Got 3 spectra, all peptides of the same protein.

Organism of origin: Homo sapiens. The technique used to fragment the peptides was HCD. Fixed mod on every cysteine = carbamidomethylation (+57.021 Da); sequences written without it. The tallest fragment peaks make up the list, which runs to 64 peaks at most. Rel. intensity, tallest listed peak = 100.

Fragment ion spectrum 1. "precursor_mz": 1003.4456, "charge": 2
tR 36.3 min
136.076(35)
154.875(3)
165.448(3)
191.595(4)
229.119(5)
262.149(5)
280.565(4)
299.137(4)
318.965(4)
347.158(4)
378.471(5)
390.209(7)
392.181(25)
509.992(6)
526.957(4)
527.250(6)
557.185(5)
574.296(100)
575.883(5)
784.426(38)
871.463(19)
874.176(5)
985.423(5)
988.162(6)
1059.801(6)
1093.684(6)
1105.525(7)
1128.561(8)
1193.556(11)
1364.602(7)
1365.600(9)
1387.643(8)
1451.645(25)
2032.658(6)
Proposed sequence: LDYYSGDSSM[Oxidation]SPLPSQSR, probability 99%
Peak labels: 262.149 = y2, 390.209 = y3, 574.296 = y5, 784.426 = y7, 871.463 = y8, 1105.525 = y10, 1364.602 = y13, 1451.645 = y14, 229.119 = b2, 392.181 = b3, 1128.561 = y11-CH4SO, 1387.643 = y14-CH4SO, 136.076 = imm. Y, 1365.600 = y13+i

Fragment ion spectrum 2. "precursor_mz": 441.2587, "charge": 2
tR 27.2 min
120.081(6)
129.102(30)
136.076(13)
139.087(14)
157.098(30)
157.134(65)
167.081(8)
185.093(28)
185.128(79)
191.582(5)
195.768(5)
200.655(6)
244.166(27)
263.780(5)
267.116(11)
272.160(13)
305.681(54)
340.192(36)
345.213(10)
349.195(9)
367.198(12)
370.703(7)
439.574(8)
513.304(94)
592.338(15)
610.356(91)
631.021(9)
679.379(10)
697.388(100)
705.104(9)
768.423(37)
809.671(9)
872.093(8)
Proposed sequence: LASPPATPK, probability 99%
Peak labels: 244.166 = y2, 345.213 = y3, 513.304 = y5, 610.356 = y6, 305.681 = y6(2+), 697.388 = y7, 349.195 = y7(2+), 768.423 = y8, 185.128 = b2, 272.160 = b3, 129.102 = y1-H2O, 679.379 = y7-H2O, 340.192 = y7-H2O(2+), 157.134 = a2, 157.098 = int SP-CO, 167.081 = int SP-H2O, 185.093 = int SP, 367.198 = int PPAT

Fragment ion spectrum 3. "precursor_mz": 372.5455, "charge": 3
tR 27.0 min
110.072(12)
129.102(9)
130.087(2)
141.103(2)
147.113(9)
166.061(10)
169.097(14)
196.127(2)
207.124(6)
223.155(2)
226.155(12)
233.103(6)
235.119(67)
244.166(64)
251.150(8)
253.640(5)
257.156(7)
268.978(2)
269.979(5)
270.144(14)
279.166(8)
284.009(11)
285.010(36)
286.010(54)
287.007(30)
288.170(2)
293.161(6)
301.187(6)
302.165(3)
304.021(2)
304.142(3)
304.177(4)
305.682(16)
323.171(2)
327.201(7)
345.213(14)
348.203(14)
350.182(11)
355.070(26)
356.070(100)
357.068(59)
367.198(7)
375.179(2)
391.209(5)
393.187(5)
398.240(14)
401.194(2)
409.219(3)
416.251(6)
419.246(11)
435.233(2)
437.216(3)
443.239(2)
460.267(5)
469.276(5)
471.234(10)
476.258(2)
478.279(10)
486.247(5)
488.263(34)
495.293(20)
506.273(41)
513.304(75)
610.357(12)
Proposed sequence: PHLASPPATPK, probability 99%
Peak labels: 147.113 = y1, 244.166 = y2, 345.213 = y3, 416.251 = y4, 513.304 = y5, 257.156 = y5(2+), 610.357 = y6, 305.682 = y6(2+), 235.119 = b2, 348.203 = b3, 506.273 = b5, 253.640 = b5(2+), 302.165 = b6(2+), 129.102 = y1-H2O, 130.087 = y1-NH3, 226.155 = y2-H2O, 327.201 = y3-H2O, 398.240 = y4-H2O, 495.293 = y5-H2O, 488.263 = b5-H2O, 293.161 = b6-H2O(2+), 476.258 = b10-H2O(2+), 207.124 = a2, 478.279 = a5, 141.103 = int PA-CO, 169.097 = int PA, 223.155 = int HL-CO, 251.150 = int HL, 270.144 = int PAT, 367.198 = int PPAT, 409.219 = int HLAS, 110.072 = imm. H

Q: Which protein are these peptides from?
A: Transcription factor Gibbin (AHDC1, Q5TGY3).